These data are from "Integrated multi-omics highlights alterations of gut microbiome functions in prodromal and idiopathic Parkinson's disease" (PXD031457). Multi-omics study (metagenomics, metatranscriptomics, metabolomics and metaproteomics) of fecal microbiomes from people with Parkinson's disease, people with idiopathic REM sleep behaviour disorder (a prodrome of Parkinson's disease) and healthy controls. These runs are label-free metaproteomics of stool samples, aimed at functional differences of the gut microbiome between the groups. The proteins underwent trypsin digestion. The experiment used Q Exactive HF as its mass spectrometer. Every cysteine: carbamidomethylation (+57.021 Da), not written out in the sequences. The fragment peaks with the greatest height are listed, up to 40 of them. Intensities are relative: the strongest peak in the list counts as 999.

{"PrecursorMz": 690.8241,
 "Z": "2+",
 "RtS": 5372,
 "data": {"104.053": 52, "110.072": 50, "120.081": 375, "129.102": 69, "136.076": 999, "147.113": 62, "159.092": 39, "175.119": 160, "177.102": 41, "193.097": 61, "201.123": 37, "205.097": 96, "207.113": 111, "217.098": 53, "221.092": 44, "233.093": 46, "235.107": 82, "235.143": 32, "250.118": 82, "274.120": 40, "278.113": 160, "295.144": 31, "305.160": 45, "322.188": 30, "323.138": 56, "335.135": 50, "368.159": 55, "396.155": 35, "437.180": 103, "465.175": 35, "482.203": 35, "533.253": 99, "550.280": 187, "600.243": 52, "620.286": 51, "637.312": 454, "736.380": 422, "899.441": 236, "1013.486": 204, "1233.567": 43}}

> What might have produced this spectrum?
FGYNYVSPMFR (confidence 0.99)

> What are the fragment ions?
104.053: M immonium | 120.081: F immonium | 136.076: Y immonium | 175.119: y1+ | 177.102: a2+ | 193.097: int. GY-CO | 205.097: b2+ | 221.092: int. GY | 250.118: int. YN-CO | 278.113: int. YN | 305.160: y2-NH3+ | 322.188: y2+ | 335.135: int. GYN | 368.159: b3+ | 465.175: b4-NH3+ | 482.203: b4+ | 533.253: y4-NH3+ | 550.280: y4+ | 620.286: y5-NH3+ | 637.312: y5+ | 736.380: y6+ | 899.441: y7+ | 1013.486: y8+ | 1233.567: y10+

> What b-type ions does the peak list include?
b2, b3 and b4.

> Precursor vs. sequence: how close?
The mass error is +0.3 ppm, as the calculated m/z is 690.8239.